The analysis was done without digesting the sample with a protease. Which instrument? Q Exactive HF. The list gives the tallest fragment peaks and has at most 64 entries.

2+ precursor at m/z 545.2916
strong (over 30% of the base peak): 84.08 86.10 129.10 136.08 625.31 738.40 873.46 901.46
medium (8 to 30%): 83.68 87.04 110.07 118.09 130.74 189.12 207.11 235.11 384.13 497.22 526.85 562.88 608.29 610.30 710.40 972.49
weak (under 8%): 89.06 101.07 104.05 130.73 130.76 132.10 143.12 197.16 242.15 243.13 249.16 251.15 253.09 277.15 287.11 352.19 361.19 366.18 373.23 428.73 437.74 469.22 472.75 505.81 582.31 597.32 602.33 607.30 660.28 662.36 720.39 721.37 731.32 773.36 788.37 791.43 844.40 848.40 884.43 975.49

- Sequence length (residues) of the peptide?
  9 residues long.

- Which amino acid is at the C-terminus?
  The residue is valine (V).

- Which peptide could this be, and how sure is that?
  KLMDHIYAV (confidence 99%)

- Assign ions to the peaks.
  118.09	y1
189.12	y2
352.19	y3
602.33	y5
848.40	y7
373.23	b3
625.31	b5
738.40	b6
901.46	b7
972.49	b8
607.30	b5-H2O
608.29	b5-NH3
720.39	b6-H2O
721.37	b6-NH3
361.19	b6-NH3^2
884.43	b7-NH3
597.32	a5
710.40	a6
873.46	a7
207.11	int. YA-CO
235.11	int. YA
249.16	int. IY-CO
251.15	int. HI
253.09	int. DH
277.15	int. IY
366.18	int. DHI
384.13	int. MDH
497.22	int. LMDH
84.08	Imm-K-NH3
86.10	Imm-L/I
104.05	Imm-M
110.07	Imm-H
136.08	Imm-Y